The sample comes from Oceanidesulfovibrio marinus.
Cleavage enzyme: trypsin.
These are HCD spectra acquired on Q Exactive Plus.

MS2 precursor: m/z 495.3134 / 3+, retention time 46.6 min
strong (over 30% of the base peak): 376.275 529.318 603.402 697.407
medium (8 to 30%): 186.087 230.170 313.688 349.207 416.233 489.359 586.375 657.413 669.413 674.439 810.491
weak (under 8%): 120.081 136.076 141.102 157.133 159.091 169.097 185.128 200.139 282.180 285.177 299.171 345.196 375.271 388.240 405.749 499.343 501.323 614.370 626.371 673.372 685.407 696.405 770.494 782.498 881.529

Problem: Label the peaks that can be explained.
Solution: 141.10: internal-PA-CO | 157.13: internal-AL-CO | 169.10: internal-PA | 185.13: internal-AL | 186.09: internal-AN | 230.17: intact tag | 282.18: internal-ALP | 299.17: internal-LAN | 345.20: b1 | 376.28: y1 | 388.24: a2 | 416.23: b2 | 489.36: y2 | 501.32: a3 | 529.32: b3 | 586.38: y3-NH3 | 603.40: y3 | 626.37: b4 | 657.41: y4-NH3 | 669.41: a5 | 674.44: y4 | 697.41: b5 | 770.49: y5-NH3 | 782.50: a6 | 810.49: b6 | 881.53: b7

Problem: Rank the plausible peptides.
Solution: (+229.16)-DALPALANLK(+229.16)
Confidence: confident

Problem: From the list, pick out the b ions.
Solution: b1, b2, b3, b4, b5, b6 and b7.